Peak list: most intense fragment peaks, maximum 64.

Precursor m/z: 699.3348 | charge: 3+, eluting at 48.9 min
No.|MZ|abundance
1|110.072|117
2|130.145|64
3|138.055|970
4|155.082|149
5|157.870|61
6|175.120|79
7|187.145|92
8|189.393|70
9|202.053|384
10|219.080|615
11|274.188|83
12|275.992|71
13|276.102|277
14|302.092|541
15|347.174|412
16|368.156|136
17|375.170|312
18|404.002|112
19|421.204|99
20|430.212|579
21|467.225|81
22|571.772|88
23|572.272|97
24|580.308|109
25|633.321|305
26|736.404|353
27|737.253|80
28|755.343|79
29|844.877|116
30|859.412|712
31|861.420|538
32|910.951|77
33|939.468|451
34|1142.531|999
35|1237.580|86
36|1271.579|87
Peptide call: AM(ox)GVIVTHEPGEPETEEVR, probability 99%
Modified residues: oxidation on M2 | Chemical formula: C88H142N24O33S | Calculated mass: 2094.9892 Da | Mass error: -3.2 ppm | Explained intensity: 68% | Backbone bonds with an ion: 10 of 18
Matched peaks:
110.072,H immonium
155.082,b2-CH4SO
175.120,y1
219.080,b2
274.188,y2
276.102,b3
347.174,a4
368.156,int THE
375.170,b4
421.204,y7-H2O^2
430.212,y7^2
467.225,int VTHE
571.772,y10^2
572.272,y10^2 M+1
633.321,y5
755.343,y13^2
859.412,y7
861.420,y15^2
910.951,y16^2
939.468,y17^2
1142.531,y10
1237.580,b12
1271.579,y11

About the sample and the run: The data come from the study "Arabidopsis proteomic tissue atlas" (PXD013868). The sample material stems from Arabidopsis thaliana. The sample: strain: Columbia-0; genotype: wild type. The digest was prepared with trypsin. Instrument used: Q Exactive HF. Fragmentation used: HCD.